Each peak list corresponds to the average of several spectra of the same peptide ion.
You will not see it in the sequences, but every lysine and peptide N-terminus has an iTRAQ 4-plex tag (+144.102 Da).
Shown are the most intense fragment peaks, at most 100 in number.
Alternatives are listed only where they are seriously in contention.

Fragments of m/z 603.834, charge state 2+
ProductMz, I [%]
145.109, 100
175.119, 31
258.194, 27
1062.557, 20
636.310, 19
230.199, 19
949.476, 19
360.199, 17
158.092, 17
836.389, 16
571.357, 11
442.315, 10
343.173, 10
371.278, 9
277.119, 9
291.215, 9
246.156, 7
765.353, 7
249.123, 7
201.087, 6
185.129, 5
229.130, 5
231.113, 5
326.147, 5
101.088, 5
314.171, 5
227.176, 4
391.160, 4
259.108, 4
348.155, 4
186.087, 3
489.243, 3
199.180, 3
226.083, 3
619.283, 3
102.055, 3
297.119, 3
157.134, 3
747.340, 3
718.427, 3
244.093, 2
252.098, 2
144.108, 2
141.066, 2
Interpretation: LLAEFENAR, probability 0.99
Molecular formula: C51[13C]3H87N14[15N]O16; Theoretical neutral mass: 1205.6526 Da; Source protein: Chaperonin 60 subunit alpha 1, chloroplastic (CPN60A1, P21238); Protein's organism: Arabidopsis thaliana; Order not fixed by the main ion series: none
Fragment matches: 145.11 = intact tag | 175.12 = y1 | 258.19 = b1 | 636.31 = y5 | 230.20 = a1 | 949.48 = y8 | 360.20 = y3 | 158.09 = y1-17 | 836.39 = y7 | 571.36 = b4 | 442.32 = b3 | 343.17 = y3-17 | 371.28 = b2 | 277.12 = internal EF | 246.16 = y2 | 765.35 = y6 | 249.12 = internal EF-28 | 201.09 = internal AE | 185.13 = internal LA | 229.13 = y2-17 | 314.17 = internal LAE | 391.16 = internal FEN | 259.11 = internal EF-18 | 348.16 = internal AEF | 186.09 = internal NA | 489.24 = y4 | 226.08 = internal EN-18 | 619.28 = y5-17 | 102.06 = imm E | 157.13 = internal LA-28 | 747.34 = y6-18 | 718.43 = b5 | 244.09 = internal EN

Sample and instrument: Sample: Arabidopsis thaliana. Tandem mass spectra were obtained by HCD.